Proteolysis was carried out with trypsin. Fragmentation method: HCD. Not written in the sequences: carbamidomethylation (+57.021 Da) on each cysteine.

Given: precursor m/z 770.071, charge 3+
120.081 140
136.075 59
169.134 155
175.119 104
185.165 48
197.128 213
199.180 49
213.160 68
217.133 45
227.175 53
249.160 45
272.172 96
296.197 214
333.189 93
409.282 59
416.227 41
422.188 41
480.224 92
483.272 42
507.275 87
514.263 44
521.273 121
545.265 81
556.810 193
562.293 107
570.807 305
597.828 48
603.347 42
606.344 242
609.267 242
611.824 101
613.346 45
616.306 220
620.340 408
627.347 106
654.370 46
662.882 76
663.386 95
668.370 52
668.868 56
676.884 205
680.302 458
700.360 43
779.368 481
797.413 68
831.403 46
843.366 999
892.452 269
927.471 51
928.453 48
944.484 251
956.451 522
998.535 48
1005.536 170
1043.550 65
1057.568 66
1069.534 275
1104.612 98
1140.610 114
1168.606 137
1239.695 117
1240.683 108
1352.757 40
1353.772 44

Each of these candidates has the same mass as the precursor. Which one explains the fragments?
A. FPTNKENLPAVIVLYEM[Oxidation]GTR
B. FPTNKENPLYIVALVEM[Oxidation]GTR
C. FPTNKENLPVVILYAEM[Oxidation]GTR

Option: C; peptide: FPTNKENLPVVILYAEM[Oxidation]GTR. Matching the b and y ions to the spectrum gives 7 for A, 9 for B and 18 for C.

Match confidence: 99%
Annotated peaks: 120.08 -> immonium F, 136.08 -> immonium Y, 169.13 -> int. PV-CO, 175.12 -> y1, 185.17 -> int. VI-CO, 197.13 -> int. PV, 199.18 -> int. IL-CO, 213.16 -> int. VI, 217.13 -> a2, 227.18 -> int. IL, 296.20 -> int. PVV, 333.19 -> y3, 409.28 -> int. LPVV, 416.23 -> y4-CH4SO, 422.19 -> y7++, 480.22 -> y4, 521.27 -> b9++, 545.27 -> y5-CH4SO, 562.29 -> b10-NH3++, 570.81 -> b10++, 609.27 -> y5, 611.82 -> b11-NH3++, 616.31 -> y6-CH4SO, 620.34 -> b11++, 668.37 -> b12-NH3++, 668.87 -> b12-NH3++ isotope, 676.88 -> b12++, 680.30 -> y6, 779.37 -> y7-CH4SO, 831.40 -> b7, 843.37 -> y7, 892.45 -> y8-CH4SO, 944.48 -> b8, 956.45 -> y8, 1005.54 -> y9-CH4SO, 1069.53 -> y9, 1104.61 -> y10-CH4SO, 1140.61 -> b10, 1168.61 -> y10, 1352.76 -> b12